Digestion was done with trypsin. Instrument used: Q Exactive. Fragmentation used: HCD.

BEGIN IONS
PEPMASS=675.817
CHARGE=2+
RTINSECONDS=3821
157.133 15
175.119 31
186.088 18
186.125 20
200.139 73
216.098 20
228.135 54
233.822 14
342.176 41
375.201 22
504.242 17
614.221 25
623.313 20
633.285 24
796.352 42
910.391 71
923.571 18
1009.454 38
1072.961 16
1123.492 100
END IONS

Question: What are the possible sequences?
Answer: NLNVNYEEAER - 99%

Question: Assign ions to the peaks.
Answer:
y1	175.119
a2	200.139
b2	228.135
b3	342.176
y3	375.201
y4	504.242
y5	633.285
y6	796.352
y7	910.391
y8	1009.454
y9	1123.492

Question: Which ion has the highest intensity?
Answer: At m/z 1123.492: y9, corresponding to the last 9 residues (NVNYEEAER), charge 1+.

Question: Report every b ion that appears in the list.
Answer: b2 and b3.

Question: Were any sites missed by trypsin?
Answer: No, none.

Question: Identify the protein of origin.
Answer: Uncharacterized protein (aq_1843, O67697), residues 117 to 127.